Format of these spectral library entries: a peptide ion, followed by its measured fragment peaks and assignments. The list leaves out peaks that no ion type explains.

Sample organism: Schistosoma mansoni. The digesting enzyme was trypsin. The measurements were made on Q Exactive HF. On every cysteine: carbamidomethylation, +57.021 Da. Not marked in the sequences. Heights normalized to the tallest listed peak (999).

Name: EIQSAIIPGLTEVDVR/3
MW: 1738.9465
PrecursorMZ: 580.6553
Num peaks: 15
175.119 331 y1
215.139 123 a2
268.165 114 IPG internal
272.160 93 SAI internal
274.187 999 y2
353.182 77 b3-18
371.193 86 b3
488.284 219 y4
511.252 154 b5-18
617.324 288 y5
718.371 435 y6
831.455 183 y7
888.473 327 y8
967.520 119 y9-18
985.529 979 y9
Probability correct: 99%

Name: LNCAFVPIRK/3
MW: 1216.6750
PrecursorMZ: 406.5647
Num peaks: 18
86.095 912 L/I immonium
120.081 321 F immonium
129.102 168 y1-18
147.113 70 y1
204.080 44 CA-28 internal
228.134 61 b2
232.075 59 CA internal
257.179 58 y4^2+
275.081 84 NC internal
346.118 101 NCA internal
379.143 73 CAF internal
388.165 62 b3
416.298 79 y3
496.324 43 y4-17
513.349 999 y4
612.416 122 y5
759.486 143 y6
830.521 166 y7
Probability correct: 99%

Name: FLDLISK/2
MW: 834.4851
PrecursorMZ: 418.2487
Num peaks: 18
84.081 107 K-17 immonium
86.097 637 L/I immonium
120.081 999 F immonium
129.102 140 y1-18
147.113 78 y1
173.128 22 IS-28 internal
201.123 41 IS internal
216.134 24 y2-18
229.118 107 LD internal
233.164 233 a2
234.144 220 y2
342.202 119 LDL internal
347.228 51 y3
376.187 21 b3
429.232 21 DLIS internal
460.313 67 y4
575.337 336 y5
688.423 74 y6
Probability correct: 99%